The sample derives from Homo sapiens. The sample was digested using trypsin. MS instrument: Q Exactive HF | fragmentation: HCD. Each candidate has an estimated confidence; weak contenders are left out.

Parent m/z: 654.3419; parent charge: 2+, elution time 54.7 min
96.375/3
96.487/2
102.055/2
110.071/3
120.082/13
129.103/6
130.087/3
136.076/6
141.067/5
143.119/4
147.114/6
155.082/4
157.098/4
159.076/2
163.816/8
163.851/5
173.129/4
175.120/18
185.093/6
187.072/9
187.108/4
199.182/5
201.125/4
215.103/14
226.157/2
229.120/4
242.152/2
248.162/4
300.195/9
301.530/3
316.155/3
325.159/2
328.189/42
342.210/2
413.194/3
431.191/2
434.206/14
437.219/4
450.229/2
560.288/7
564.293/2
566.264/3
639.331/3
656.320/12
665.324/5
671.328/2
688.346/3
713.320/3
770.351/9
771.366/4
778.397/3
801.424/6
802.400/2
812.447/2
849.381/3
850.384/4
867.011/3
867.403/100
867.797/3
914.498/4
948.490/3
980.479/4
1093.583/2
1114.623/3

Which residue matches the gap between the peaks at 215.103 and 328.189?
The interval measures 113.086 and matches leucine or isoleucine (L/I), residue mass 113.084.

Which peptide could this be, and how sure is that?
VDIIPGFEFDR
Confidence: firm

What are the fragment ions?
immonium E 102.06
immonium F 120.08
internal PG 155.08
y1 175.12
a2 187.11
internal DI-CO 201.13
b2 215.10
internal DI 229.12
a3 300.20
b3 328.19
y7²⁺ 434.21
y3 437.22
y4 566.26
y5 713.32
y6 770.35
y7-H2O 849.38
y7-NH3 850.38
y7 867.40
y8 980.48
y9 1093.58

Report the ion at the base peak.
m/z 867.403 is y7: the last 7 residues (PGFEFDR), charge 1+.